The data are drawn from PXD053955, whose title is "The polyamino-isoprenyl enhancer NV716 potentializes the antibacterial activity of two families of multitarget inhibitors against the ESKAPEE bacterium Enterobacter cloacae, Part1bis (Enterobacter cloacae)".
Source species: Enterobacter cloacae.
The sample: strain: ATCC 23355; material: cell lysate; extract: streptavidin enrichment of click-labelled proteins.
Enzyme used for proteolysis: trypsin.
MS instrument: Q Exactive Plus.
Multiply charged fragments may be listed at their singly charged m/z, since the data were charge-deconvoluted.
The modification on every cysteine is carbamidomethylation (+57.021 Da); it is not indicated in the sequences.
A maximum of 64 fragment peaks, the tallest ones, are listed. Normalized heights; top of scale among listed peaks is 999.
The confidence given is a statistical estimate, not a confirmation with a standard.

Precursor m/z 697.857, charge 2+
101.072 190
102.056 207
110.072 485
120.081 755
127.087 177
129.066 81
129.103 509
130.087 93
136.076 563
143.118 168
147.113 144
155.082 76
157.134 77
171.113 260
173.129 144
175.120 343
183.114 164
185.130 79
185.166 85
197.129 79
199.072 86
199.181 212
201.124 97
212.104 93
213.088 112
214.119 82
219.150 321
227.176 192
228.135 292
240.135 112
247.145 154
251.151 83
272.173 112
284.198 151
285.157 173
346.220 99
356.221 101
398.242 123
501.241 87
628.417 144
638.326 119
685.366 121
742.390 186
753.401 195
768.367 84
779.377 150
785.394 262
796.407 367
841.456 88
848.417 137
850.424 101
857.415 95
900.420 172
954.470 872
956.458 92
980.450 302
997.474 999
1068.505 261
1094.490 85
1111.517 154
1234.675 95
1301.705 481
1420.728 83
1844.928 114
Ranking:
1. LGINPDFYEK[Carbamyl]R - 90%
Theoretical neutral mass: 1393.6990 Da
Share of listed intensity explained: 38%
Bond coverage: 8 of 10
Protein match: Lon protease (lon, A0A7H8UKE8)
Assignments: 175.120 (y1), 346.220 (y2), 638.326 (y4), 785.394 (y5), 900.420 (y6), 997.474 (y7), 1111.517 (y8), 171.113 (b2), 284.198 (b3), 398.242 (b4), 768.367 (y5-NH3), 980.450 (y7-NH3), 1094.490 (y8-NH3), 143.118 (a2), 285.157 (internal GIN), 102.056 (imm. E), 120.081 (imm. F), 136.076 (imm. Y)